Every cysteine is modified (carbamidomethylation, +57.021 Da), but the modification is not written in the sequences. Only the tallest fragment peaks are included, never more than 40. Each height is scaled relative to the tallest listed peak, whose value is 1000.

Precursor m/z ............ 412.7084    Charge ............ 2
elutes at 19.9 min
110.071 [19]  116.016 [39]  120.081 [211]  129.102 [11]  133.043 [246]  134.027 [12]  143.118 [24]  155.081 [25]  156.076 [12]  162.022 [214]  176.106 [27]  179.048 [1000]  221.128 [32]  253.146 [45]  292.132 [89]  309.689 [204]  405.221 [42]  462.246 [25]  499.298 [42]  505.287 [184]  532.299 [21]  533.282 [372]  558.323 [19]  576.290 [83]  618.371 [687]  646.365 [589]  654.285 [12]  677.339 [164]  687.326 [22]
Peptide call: FTRGALC [0.99]
Modified residues: only the fixed ones
Calculated monoisotopic mass: 823.4011 Da
Cleavages seen: 6 of 6
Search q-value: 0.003
Specificity: one end was not made by the enzyme
Stretches of unproven order: none
Peak labels:
110.071 [19](none)  116.016 [39](none)  120.081 [211](imm(F))  129.102 [11](none)  133.043 [246](imm(C(cam)))  134.027 [12](none)  143.118 [24](none)  155.081 [25](none)  156.076 [12](none)  162.022 [214](none)  176.106 [27](none)  179.048 [1000](y1)  221.128 [32](a2)  253.146 [45](none)  292.132 [89](y2)  309.689 [204](none)  405.221 [42](b3)  462.246 [25](b4)  499.298 [42](none)  505.287 [184](a5)  532.299 [21](none)  533.282 [372](b5)  558.323 [19](none)  576.290 [83](y5)  618.371 [687](a6)  646.365 [589](b6)  654.285 [12](none)  677.339 [164](y6)  687.326 [22](none)

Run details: The sample: run type: standard; material: synthetic tryptic peptide pool. The measurements used Orbitrap Fusion ETD as the mass spectrometer and HCD for fragmentation. The peptides are synthetic standards.